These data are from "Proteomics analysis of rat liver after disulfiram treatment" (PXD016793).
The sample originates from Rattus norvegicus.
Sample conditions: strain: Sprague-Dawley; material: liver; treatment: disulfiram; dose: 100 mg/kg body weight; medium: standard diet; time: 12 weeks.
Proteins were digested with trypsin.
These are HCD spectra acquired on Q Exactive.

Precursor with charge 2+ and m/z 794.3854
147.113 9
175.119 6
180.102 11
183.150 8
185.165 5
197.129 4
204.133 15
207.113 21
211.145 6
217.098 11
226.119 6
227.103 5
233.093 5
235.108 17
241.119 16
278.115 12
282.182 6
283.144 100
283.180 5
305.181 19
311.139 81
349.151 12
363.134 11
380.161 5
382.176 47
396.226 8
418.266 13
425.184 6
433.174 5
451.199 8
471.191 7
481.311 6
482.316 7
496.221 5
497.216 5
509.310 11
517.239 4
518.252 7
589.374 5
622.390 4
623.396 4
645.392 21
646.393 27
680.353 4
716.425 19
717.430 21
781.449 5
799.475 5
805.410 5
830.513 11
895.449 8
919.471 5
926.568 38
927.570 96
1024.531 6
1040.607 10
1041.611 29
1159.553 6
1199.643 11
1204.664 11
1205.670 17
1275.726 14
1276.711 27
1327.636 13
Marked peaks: y1 +R 175.119, y6 680.353, y8 +SQ 895.449, y12 1327.636, b4 433.174, b2-CH4SO 197.129
First choice: IM[Oxidation]GDIFSQGFGPFR
Probability: 0.60